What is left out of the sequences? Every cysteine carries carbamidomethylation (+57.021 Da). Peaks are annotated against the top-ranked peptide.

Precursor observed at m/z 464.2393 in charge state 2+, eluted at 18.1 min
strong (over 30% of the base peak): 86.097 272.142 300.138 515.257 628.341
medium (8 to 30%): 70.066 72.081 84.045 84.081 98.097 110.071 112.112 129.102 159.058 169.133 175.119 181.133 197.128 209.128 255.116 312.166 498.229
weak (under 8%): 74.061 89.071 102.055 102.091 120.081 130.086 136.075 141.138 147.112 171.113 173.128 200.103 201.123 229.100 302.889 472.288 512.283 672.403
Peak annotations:
mz,ion
70.066,imm. P
84.045,imm. E-H2O
86.097,imm. L/I
102.055,imm. E
159.058,a1
175.119,y1
272.142,a2
300.138,b2
498.229,y4-NH3
515.257,y4
628.341,y5
Peptide: (+26)-CIIPNER
How sure: 85%
Other candidates: another sequence or form (confidence 15%)
Theoretical neutral mass: 926.4644 Da
Backbone bonds with an ion: 3 of 6
Protein match: Myosin-6 (Myh6, Q02566)
Residues: 674-680
Organism: Mus musculus
Residues whose order the peaks leave open: C1-I2, P4-E6

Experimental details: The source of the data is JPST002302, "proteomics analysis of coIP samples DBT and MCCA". Organism: Mus musculus. Conditions of this sample: treatment: IgG control pull-down. Enzyme used for proteolysis: trypsin. The measurements used Q Exactive as the mass spectrometer and HCD for fragmentation.